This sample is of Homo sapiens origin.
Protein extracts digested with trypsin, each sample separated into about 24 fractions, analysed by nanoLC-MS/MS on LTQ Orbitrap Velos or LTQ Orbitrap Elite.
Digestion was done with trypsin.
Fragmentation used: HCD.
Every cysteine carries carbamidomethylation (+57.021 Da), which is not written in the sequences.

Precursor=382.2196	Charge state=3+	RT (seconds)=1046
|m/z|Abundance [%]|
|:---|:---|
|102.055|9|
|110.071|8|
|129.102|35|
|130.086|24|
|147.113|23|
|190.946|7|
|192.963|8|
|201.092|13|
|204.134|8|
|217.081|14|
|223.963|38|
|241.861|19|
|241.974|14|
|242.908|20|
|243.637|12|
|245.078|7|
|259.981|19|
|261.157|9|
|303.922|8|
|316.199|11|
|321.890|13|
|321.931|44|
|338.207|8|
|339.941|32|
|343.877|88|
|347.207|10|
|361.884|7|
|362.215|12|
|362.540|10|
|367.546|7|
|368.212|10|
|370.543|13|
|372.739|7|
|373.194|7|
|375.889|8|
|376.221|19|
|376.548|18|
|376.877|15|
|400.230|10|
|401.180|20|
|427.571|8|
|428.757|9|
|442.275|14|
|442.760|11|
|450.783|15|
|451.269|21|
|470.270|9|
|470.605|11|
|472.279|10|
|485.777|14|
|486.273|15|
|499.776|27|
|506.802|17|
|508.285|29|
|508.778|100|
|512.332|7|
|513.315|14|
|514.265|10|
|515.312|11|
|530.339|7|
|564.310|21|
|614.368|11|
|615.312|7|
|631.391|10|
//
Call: DERITIRGGK [99%]
PTMs: none
Theoretical neutral mass: 1143.6360 Da
Precursor error: +0.8 ppm
Cleavages seen: 8 of 9
Protein: Roundabout homolog 1 (ROBO1, Q9Y6N7)
Protein's organism: Homo sapiens
Order not shown by the fragments: I6-R7
Ion assignments: 102.055 (imm(E)) | 129.102 (y1-H2O+) | 130.086 (y1-NH3+) | 147.113 (y1+) | 201.092 (b3++) | 204.134 (y2+) | 217.081 (a2+) | 245.078 (b2+) | 261.157 (y3+) | 316.199 (y6++) | 343.877 (y9+++) | 372.739 (y7++) | 376.221 (precursor-H2O+++) | 376.548 (precursor-NH3+++) | 400.230 (y4-NH3+) | 401.180 (b3+) | 442.275 (y8-NH3++) | 442.760 (b7++) | 450.783 (y8++) | 499.776 (b9++) | 506.802 (y9-NH3++) | 513.315 (y5-NH3+) | 514.265 (b4+) | 515.312 (y9++) | 530.339 (y5+) | 614.368 (y6-NH3+) | 615.312 (b5+) | 631.391 (y6+)